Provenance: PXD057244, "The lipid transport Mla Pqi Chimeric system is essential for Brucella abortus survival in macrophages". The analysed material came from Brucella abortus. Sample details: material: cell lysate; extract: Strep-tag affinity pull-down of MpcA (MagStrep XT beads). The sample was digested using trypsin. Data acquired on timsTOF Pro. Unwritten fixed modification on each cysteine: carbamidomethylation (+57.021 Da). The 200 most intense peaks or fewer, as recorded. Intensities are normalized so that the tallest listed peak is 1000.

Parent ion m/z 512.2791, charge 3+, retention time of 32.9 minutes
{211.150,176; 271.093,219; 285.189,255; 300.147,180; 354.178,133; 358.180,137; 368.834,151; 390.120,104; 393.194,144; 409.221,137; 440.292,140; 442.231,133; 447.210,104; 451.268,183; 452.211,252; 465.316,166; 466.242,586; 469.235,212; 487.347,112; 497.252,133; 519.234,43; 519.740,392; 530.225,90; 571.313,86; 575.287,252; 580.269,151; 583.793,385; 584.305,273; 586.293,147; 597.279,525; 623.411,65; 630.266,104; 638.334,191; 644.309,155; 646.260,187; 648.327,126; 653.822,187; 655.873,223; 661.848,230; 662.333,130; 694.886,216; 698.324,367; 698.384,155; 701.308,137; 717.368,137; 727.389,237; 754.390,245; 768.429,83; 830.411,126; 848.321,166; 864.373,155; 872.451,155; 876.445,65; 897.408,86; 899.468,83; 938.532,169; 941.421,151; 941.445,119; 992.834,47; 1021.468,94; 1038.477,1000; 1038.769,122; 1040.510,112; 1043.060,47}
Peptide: IVGVKPGWTMGAYR (99%)
Molecular formula: C71H111N19O17S | Mass error: +1.9 ppm | Bond coverage: 8 of 13 | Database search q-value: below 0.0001 | Species: Brucella abortus | Precursor neutral mass: 1533.815 Da | Stretches of unproven order: I1-V2, G3-V4, G7-W8, A12-R14
Identified fragments:
1038.477,y9
466.242,y4
597.279,y5
519.740,y9++
583.793,y10++
698.324,y6
285.189,internal GVK
575.287,y10-NH3++
661.848,y12++
938.532,b9
941.421,y8
409.221,y3
630.266,internal PGWTMG
1021.468,y9-NH3